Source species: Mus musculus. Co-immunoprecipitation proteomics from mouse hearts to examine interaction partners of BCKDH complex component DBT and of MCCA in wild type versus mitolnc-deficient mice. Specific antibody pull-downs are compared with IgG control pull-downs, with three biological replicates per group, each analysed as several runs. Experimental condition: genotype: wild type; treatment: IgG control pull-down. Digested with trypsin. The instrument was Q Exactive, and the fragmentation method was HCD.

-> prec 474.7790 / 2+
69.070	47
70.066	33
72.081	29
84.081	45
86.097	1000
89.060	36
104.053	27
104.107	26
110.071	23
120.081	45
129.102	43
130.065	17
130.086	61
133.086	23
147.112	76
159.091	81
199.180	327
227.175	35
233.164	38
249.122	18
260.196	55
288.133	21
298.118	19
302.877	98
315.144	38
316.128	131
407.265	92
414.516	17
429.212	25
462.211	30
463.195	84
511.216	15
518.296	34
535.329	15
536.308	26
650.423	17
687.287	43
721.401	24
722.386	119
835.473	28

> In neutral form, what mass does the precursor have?
Taking the proton mass 1.00728 off the m/z and then multiplying by 2 gives 947.543 Da.

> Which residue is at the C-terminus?
The residue is lysine (K).

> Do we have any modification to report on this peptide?
Yes. Mods: deamidation on Q4.

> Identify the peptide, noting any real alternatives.
IIWQ[+0.9840]FIK
Est. probability: 99%

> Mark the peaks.
84.08 (immonium K-NH3) | 86.10 (immonium L/I) | 120.08 (immonium F) | 129.10 (y1-H2O) | 130.09 (y1-NH3) | 147.11 (y1) | 159.09 (immonium W) | 199.18 (a2) | 227.18 (b2) | 260.20 (y2) | 288.13 (int. WQ[+0.9840]-CO) | 316.13 (int. WQ[+0.9840]) | 407.27 (y3) | 429.21 (int. IWQ[+0.9840]) | 463.20 (int. WQ[+0.9840]F) | 518.30 (y4-H2O) | 536.31 (y4) | 722.39 (y5) | 835.47 (y6)

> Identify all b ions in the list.
b2.

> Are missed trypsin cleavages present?
Zero missed sites.

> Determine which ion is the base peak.
m/z 86.097 corresponds to immonium L/I, i.e. the immonium ion of leucine or isoleucine.

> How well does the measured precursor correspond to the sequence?
Theory gives m/z 474.7813; the error is then -4.8 ppm.